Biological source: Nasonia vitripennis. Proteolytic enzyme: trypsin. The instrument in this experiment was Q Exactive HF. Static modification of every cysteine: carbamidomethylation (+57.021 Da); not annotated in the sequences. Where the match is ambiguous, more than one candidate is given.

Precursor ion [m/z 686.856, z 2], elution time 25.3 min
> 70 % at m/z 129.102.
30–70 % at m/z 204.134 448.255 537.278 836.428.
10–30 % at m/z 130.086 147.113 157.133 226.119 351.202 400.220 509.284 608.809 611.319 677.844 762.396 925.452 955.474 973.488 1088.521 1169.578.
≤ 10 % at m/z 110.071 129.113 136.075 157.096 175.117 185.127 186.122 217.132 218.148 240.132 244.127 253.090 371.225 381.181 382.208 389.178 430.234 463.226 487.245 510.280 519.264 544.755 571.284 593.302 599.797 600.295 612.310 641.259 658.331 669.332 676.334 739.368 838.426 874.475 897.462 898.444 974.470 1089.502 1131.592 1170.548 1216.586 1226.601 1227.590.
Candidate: GVKDHPQYPFGK (99%)
Mods: none; Chemical formula: C64H93N17O17; Calculated mass: 1371.6935 Da; Bond coverage: 11 of 11; Protein match: NADP-dependent oxidoreductase domain-containing protein (100116032, A0A7M7G397); Measured neutral mass: 1371.697 Da; Order not shown by the fragments: none
Ion assignments:
m/z 110.071: imm. H
m/z 129.102: a2
m/z 130.086: y1-17
m/z 136.075: imm. Y
m/z 147.113: y1
m/z 157.096: b2
m/z 186.122: y2-18
m/z 204.134: y2
m/z 226.119: internal-PQ
m/z 244.127: internal-KD
m/z 351.202: y3
m/z 382.208: b4-18
m/z 400.220: b4
m/z 448.255: y4
m/z 463.226: b8^2
m/z 487.245: y8^2
m/z 509.284: a5
m/z 519.264: b5-18
m/z 537.278: b5
m/z 544.755: y9^2
m/z 599.797: y10-18^2
m/z 600.295: y10-17^2
m/z 608.809: y10^2
m/z 611.319: y5
m/z 658.331: y11^2
m/z 677.844: p-18^2
m/z 739.368: y6
m/z 762.396: b7
m/z 836.428: y7
m/z 897.462: a8
m/z 925.452: b8
m/z 973.488: y8
m/z 1088.521: y9
m/z 1169.578: b10
m/z 1226.601: b11